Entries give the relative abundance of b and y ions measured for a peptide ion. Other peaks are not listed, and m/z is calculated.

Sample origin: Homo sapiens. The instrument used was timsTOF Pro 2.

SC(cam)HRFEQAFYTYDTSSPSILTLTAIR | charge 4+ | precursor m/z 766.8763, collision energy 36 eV
359.240 292 y(3)
385.129 123 b(3)
460.288 123 y(4)
473.203 225 b(7)²⁺
494.314 629 y(9)²⁺
573.372 573 y(5)
582.256 427 b(9)²⁺
586.356 471 y(11)²⁺
663.788 281 b(10)²⁺
674.420 999 y(6)
714.312 674 b(11)²⁺
787.504 786 y(7)
817.341 258 b(6)
900.588 550 y(8)
945.400 258 b(7)
987.620 662 y(9)
990.913 135 b(16)²⁺
1016.437 640 b(8)
1084.672 292 y(10)
1163.505 258 b(9)

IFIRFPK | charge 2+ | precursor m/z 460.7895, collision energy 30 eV
244.166 364 y(2)
391.234 924 y(3)
530.345 821 b(4)
547.335 486 y(4)
660.419 831 y(5)
677.413 906 b(5)
807.488 999 y(6)

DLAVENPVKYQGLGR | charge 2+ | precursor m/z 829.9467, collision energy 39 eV
300.155 105 b(3)
399.224 704 b(4)
402.246 352 y(4)
528.266 999 b(5)
530.305 124 y(5)
642.309 295 b(6)
693.368 457 y(6)
739.362 323 b(7)
821.463 95 y(7)
920.531 105 y(8)
1017.584 105 y(9)
1131.627 628 y(10)
1257.647 619 b(11)
1260.670 438 y(11)
1314.669 609 b(12)
1430.775 257 y(13)

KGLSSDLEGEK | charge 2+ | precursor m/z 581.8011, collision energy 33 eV
333.177 999 y(3)
386.240 368 b(4)
462.219 496 y(4)
575.304 464 y(5)
588.299 416 b(6)
690.330 168 y(6)
701.383 559 b(7)
777.362 88 y(7)
830.425 112 b(8)
864.395 559 y(8)
977.479 104 y(9)
1016.490 400 b(10)
1034.500 567 y(10)

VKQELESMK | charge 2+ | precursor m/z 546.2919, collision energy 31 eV
365.185 999 y(3)
598.356 126 b(5)
607.312 425 y(5)
727.398 333 b(6)
736.355 149 y(6)
864.413 804 y(7)
992.508 126 y(8)

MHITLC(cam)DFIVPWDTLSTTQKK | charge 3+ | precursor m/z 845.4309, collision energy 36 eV
269.107 135 b(2)
275.208 55 y(2)
378.680 105 b(6)²⁺
382.191 201 b(3)
436.194 658 b(7)²⁺
483.238 578 b(4)
504.314 110 y(4)
509.728 407 b(8)²⁺
511.280 447 y(9)²⁺
566.270 321 b(9)²⁺
596.323 110 b(5)
604.320 50 y(10)²⁺
605.362 130 y(5)
615.804 377 b(10)²⁺
652.846 999 y(11)²⁺
664.331 286 b(11)²⁺
692.394 196 y(6)
702.380 196 y(12)²⁺
756.353 306 b(6)
757.370 60 b(12)²⁺
805.478 120 y(7)
871.380 146 b(7)
906.525 171 y(8)
969.985 226 y(16)²⁺
1018.448 502 b(8)
1021.552 125 y(9)
1026.527 321 y(17)²⁺
1077.051 60 y(18)²⁺
1131.533 412 b(9)
1133.593 688 y(19)²⁺
1207.632 110 y(10)
1230.601 447 b(10)
1304.684 537 y(11)
1403.753 55 y(12)

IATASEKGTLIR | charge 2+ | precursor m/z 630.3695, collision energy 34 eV
357.213 276 b(4)
502.335 447 y(4)
559.356 885 y(5)
687.451 114 y(6)
816.494 999 y(7)
903.526 580 y(8)
974.563 866 y(9)
1075.611 409 y(10)
1146.648 114 y(11)

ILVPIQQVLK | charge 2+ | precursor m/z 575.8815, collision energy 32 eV
227.175 306 b(2)
359.265 255 y(3)
487.324 423 y(4)
615.382 306 y(5)
728.466 299 y(6)
792.498 73 b(7)
825.519 999 y(7)
924.588 109 y(8)
1037.672 430 y(9)

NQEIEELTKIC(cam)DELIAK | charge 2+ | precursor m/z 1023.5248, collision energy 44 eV
331.234 567 y(3)
372.151 297 b(3)
485.235 526 b(4)
743.321 999 b(6)
1089.597 688 y(9)
1198.631 364 b(10)

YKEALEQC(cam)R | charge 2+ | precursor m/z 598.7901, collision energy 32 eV
292.166 276 b(2)
463.208 264 y(3)
592.251 356 y(4)
705.335 999 y(5)
776.372 264 y(6)
905.415 930 y(7)

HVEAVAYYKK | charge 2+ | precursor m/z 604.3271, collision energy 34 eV
237.135 784 b(2)
366.177 999 b(3)
437.214 492 b(4)
438.271 353 y(3)
536.283 860 b(5)
607.320 384 b(6)
672.372 154 y(5)
770.383 476 b(7)
842.477 553 y(7)
971.520 876 y(8)
1070.588 154 y(9)

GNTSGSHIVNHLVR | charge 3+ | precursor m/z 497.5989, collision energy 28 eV
262.669 250 y(4)²⁺
274.187 264 y(2)
360.151 113 b(4)
369.224 353 y(6)²⁺
387.271 318 y(3)
425.767 103 y(7)²⁺
484.233 166 b(10)²⁺
494.296 313 y(8)²⁺
524.330 637 y(4)
537.812 407 y(9)²⁺
566.323 157 y(10)²⁺
609.839 309 y(11)²⁺
638.373 999 y(5)
641.264 358 b(7)
658.839 230 b(13)²⁺
660.363 372 y(12)²⁺
737.442 881 y(6)
754.348 318 b(8)
850.526 573 y(7)
987.585 108 y(8)
1074.617 240 y(9)

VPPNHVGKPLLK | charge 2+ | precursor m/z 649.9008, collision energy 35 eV
470.334 999 y(4)
545.283 521 b(5)
644.352 282 b(6)
754.519 478 y(7)
891.577 803 y(8)